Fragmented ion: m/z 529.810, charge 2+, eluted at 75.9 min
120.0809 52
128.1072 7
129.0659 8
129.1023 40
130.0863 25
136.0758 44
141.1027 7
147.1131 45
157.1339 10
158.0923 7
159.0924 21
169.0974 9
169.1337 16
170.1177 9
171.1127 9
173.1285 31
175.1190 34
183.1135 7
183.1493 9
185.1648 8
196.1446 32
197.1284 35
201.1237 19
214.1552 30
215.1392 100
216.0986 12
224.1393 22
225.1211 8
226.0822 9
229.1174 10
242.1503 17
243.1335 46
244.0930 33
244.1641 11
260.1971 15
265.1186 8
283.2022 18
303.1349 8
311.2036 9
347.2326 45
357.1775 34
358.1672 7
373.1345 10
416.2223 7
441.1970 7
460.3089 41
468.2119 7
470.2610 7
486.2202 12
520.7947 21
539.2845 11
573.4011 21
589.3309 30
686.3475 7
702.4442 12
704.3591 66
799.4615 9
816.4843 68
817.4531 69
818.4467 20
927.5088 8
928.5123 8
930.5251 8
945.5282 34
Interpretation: LENEIISLK
Certainty: 99%
Intensity explained: 42% | Bond coverage: 8 of 8
Matched peaks: 129.1023 (y1-H2O); 130.0863 (y1-NH3); 147.1131 (y1); 215.1392 (a2); 225.1211 (b2-H2O); 243.1335 (b2); 260.1971 (y2); 347.2326 (y3); 357.1775 (b3); 373.1345 (ENE internal); 460.3089 (y4); 468.2119 (b4-H2O); 470.2610 (NEII internal); 486.2202 (b4); 573.4011 (y5); 702.4442 (y6); 799.4615 (y7-NH3); 816.4843 (y7); 927.5088 (y8-H2O); 928.5123 (y8-H2O isotope); 945.5282 (y8)

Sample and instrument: Taxonomy: Bombyx mori. Conditions of this sample: material: whole animal; time: egg, freshly laid (white); stage: egg. Peptides were produced with trypsin as the protease. The mass spectrometer used was Orbitrap Exploris 480, with HCD as the fragmentation method.